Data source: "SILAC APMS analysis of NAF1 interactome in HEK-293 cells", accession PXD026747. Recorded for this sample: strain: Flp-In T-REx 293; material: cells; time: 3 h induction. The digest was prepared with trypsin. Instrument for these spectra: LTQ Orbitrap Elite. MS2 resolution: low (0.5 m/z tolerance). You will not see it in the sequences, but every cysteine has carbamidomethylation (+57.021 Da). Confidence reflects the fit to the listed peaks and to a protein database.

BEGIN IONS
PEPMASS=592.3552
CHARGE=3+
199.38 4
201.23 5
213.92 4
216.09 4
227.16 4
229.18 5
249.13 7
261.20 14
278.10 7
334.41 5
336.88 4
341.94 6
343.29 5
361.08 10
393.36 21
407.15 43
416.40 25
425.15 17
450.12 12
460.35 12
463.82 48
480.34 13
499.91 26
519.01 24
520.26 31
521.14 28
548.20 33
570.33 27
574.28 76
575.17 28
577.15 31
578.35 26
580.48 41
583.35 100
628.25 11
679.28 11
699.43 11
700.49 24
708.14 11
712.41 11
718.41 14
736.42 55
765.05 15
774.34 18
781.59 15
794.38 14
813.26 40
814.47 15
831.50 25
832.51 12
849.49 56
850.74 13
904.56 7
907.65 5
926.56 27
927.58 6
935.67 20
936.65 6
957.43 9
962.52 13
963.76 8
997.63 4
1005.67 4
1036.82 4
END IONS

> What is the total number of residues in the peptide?
Residues: 16.

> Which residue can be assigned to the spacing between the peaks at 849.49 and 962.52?
The interval measures 113.03 and matches leucine or isoleucine (L/I), residue mass 113.08.

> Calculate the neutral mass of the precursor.
Applying (m/z − 1.00728) × 3 yields 1774.044 Da.

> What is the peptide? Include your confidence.
DLK[Label:2H(4)]PQNLLINTEGAIK[Label:2H(4)] [99%]

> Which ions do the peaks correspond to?
261.20 -> y5^2, 736.42 -> y7, 849.49 -> y8, 425.15 -> y8^2, 962.52 -> y9, 708.14 -> y13^2, 774.34 -> y14^2, 229.18 -> b2, 361.08 -> b3, 700.49 -> b6, 407.15 -> b7^2, 926.56 -> b8, 463.82 -> b8^2, 520.26 -> b9^2, 577.15 -> b10^2, 628.25 -> b11^2, 813.26 -> b15^2, 718.41 -> y7-H2O, 416.40 -> y8-H2O^2, 343.29 -> b3-H2O, 201.23 -> a2, 927.58 -> b8 iso1

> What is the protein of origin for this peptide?
Cyclin-dependent kinase 2 (CDK2, P24941), residues 127 to 142.

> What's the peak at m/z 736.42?
The signal at m/z 736.42 is annotated y7: the last 7 residues (NTEGAIK), charge 1+.

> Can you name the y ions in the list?
y5, y7, y8, y9, y13 and y14.

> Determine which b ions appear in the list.
b2, b3, b6, b7, b8, b9, b10, b11 and b15.